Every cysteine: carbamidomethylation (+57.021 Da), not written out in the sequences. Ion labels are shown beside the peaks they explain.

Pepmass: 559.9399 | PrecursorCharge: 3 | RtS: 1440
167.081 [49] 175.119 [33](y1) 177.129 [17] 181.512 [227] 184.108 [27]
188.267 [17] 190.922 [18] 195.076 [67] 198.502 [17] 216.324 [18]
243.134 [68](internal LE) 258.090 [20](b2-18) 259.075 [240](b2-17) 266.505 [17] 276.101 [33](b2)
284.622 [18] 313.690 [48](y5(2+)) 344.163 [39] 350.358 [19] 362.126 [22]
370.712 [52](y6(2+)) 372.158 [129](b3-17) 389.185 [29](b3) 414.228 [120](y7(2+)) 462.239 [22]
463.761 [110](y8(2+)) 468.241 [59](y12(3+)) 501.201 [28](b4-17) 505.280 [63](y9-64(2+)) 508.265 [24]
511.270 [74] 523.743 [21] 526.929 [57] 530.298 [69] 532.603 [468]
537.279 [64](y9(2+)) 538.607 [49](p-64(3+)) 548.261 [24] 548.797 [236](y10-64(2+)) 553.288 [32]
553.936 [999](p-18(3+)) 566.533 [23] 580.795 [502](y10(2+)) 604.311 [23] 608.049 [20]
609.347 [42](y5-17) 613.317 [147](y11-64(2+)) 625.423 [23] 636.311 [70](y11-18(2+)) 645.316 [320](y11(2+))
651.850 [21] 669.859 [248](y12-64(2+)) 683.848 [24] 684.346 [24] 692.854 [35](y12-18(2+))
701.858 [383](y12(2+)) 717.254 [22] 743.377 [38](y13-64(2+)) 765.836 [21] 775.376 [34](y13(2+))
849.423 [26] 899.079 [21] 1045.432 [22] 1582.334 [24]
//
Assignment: QM[Oxidation]LESM[Oxidation]VSNPRPTR
Confidence: 99%
Lower-ranked matches: none close
Mods: oxidation on M2 and oxidation on M6; Theoretical neutral mass: 1676.7974 Da; Precursor error: +0.3 ppm; Intensity explained: 72%; Bonds covered: 10 of 13; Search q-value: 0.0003; Species: Chlamydomonas reinhardtii; Precursor neutral mass: 1676.798 Da; Residues whose order the peaks leave open: P10-T13

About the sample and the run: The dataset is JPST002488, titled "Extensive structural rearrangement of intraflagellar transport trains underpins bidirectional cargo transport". The sample was taken from Chlamydomonas reinhardtii. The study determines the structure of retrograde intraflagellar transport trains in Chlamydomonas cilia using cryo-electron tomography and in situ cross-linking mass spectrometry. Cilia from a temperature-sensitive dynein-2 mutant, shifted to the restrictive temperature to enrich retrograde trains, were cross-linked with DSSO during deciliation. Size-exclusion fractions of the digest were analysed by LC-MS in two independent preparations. Recorded for this sample: strain: CC-4422 (dhc1b-3, mt+); genotype: dhc1b-3 temperature-sensitive dynein-2 heavy chain mutant; material: cilia; treatment: 34 °C for 10 hours, in situ DSSO cross-linking; medium: Tris-acetate-phosphate (TAP); extract: DSSO cross-linked peptides, size exclusion chromatography fraction; fraction: SEC B12. enzyme=trypsin. Which instrument? Orbitrap Eclipse.